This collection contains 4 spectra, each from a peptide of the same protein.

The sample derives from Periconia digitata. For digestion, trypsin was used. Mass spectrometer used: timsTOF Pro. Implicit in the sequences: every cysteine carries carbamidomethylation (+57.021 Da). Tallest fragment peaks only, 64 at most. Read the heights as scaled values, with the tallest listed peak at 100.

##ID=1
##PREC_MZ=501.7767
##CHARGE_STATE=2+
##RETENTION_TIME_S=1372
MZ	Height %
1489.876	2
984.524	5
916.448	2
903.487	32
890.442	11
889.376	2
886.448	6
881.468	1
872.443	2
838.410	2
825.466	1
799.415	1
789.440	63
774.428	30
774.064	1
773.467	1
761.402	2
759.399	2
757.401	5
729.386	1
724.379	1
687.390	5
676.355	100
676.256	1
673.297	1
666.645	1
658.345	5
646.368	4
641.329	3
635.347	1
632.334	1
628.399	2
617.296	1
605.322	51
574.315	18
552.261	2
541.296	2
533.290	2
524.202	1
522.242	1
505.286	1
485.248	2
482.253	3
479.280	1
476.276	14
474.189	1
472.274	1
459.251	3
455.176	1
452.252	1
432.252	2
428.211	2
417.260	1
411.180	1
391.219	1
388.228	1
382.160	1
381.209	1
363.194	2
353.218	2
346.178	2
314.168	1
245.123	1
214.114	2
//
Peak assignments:
214.11,b(2)
245.12,y(2)-NH3
314.17,int(IAE)
346.18,y(3)-NH3
363.19,y(3)
381.21,b(4)-NH3
428.21,int(NIAE)
452.25,y(8)++
459.25,y(4)-NH3
476.28,y(4)
605.32,y(5)
658.35,y(6)-H2O
676.36,y(6)
724.38,b(7)-NH3
789.44,y(7)
886.45,y(8)-NH3
903.49,y(8)
Peptide call: VNIAELTSR 0.99

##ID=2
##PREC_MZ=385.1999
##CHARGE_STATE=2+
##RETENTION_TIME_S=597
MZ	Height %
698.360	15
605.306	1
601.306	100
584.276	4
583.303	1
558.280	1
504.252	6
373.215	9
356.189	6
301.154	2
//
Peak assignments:
301.15,y(5)++
356.19,y(3)-NH3
373.22,y(3)
504.25,y(4)
583.30,y(5)-H2O
584.28,y(5)-NH3
601.31,y(5)
698.36,y(6)
Peptide call: APPMPTR 0.99

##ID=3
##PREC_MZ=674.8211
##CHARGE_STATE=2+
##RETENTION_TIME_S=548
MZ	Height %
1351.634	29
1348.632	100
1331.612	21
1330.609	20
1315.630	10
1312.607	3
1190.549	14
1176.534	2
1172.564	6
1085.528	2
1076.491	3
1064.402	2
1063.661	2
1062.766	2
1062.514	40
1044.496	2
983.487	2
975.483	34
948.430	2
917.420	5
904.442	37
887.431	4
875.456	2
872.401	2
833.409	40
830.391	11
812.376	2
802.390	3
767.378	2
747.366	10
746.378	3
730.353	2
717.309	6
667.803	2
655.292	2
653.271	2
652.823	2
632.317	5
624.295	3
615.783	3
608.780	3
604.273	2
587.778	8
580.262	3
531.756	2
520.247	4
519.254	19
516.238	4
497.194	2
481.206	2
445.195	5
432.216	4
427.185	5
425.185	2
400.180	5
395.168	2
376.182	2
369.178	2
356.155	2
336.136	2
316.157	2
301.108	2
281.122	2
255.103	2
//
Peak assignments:
356.16,b(4)-H2O
427.19,b(5)-H2O
432.22,y(3)
445.20,b(5)
516.24,b(6)
519.25,y(4)
531.76,y(10)++
615.78,y(12)-NH3++
624.30,y(12)++
717.31,b(8)
746.38,y(6)
812.38,b(9)-H2O
830.39,b(9)
833.41,y(7)
887.43,y(8)-NH3
904.44,y(8)
917.42,b(10)
975.48,y(9)
1044.50,y(10)-H2O
1062.51,y(10)
1172.56,y(11)-H2O
1190.55,y(11)
1348.63,precursor
Peptide call: TGQSAASNLSEQR 0.99

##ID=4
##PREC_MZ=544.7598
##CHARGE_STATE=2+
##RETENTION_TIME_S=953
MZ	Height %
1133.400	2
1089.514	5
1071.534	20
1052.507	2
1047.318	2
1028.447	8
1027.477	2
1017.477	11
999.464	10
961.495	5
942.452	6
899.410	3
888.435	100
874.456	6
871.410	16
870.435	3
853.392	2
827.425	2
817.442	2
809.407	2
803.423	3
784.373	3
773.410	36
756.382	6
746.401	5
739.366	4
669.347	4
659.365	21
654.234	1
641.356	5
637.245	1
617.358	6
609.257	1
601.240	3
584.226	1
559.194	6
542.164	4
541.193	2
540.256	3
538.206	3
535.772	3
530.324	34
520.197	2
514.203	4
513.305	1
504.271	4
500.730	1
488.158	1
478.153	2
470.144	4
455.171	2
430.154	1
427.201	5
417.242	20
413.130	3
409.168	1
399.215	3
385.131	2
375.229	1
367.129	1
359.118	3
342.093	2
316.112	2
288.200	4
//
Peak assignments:
288.20,y(2)
316.11,b(3)
359.12,int(EDN)
413.13,b(4)-NH3
417.24,y(3)
430.15,b(4)
488.16,int(EDNE)
500.73,y(8)-NH3++
513.31,y(4)-NH3
530.32,y(4)
542.16,b(5)-NH3
559.19,b(5)
641.36,y(5)-H2O
659.37,y(5)
756.38,y(6)-NH3
773.41,y(6)
871.41,y(7)-NH3
888.44,y(7)
999.46,y(8)-H2O
1017.48,y(8)
Peptide call: AEDNEIELR 0.99
Apparently also in the isolation window: QSAGELESLR (2+), giving y(3) 375.23, y(4) 504.27, y(5) 617.36, y(6) 746.40, y(7) 803.42, y(8) 874.46

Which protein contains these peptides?
Actin binding protein (PDIGIT_LOCUS5228, A0A9W4XHU7).

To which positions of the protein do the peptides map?
VNIAELTSR (239-247), TGQSAASNLSEQR (466-478), APPMPTR (606-612), AEDNEIELR (684-692).

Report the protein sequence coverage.
They account for 38 of the protein's 819 residues (5%).